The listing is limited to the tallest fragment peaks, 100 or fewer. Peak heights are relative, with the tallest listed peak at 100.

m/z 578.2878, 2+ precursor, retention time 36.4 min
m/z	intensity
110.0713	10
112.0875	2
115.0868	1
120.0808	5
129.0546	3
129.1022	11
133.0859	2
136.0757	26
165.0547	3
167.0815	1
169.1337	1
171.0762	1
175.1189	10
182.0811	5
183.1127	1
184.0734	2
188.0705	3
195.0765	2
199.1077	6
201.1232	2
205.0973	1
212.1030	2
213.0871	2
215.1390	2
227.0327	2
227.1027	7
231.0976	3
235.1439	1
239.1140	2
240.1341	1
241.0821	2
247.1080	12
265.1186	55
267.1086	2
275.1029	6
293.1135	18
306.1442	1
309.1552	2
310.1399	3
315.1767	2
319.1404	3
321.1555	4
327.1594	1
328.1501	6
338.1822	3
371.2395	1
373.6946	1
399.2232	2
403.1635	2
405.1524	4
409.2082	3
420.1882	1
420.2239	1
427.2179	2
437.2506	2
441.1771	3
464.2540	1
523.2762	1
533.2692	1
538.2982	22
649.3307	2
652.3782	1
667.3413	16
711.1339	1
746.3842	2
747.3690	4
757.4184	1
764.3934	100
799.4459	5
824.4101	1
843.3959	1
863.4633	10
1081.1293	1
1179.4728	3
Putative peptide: EYVPETVYR
Est. probability: 0.99
PTMs: none; Chemical formula: C53H78N12O17; Theoretical neutral mass: 1154.5608 Da; Precursor mass error: +0.2 ppm; From protein: Glycogen synthase kinase-3 alpha (GSK3A, P49840); Position in protein: 196-204; Order taken from the database: E1-Y2
Fragment assignments:
764.3934: y6
265.1186: a2
136.0757: imm. Y
538.2982: y4
293.1135: b2
667.3413: y5
175.1189: y1
863.4633: y7
227.1027: internal-PE
328.1501: internal-PET
275.1029: b2-18
199.1077: internal-PE-28
321.1555: y2-17
747.3690: y6-17
310.1399: internal-PET-18
231.0976: internal-ET
338.1822: y2
649.3307: y5-18
213.0871: internal-ET-18
201.1232: internal-TV
746.3842: y6-18
427.2179: internal-VPET
112.0875: imm. R-17
437.2506: y3
183.1127: internal-TV-18
373.6946: y6-18^2
420.2239: y3-17

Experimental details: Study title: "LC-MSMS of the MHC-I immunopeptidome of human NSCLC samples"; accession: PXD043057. The origin of the sample is Homo sapiens. The sample: material: lung tumor tissue; clinical group: non-small cell lung carcinoma; extract: MHC class I immunoprecipitation (W6/32), eluted peptides. No protease was added before measurement. Spectra were acquired on orbitrap.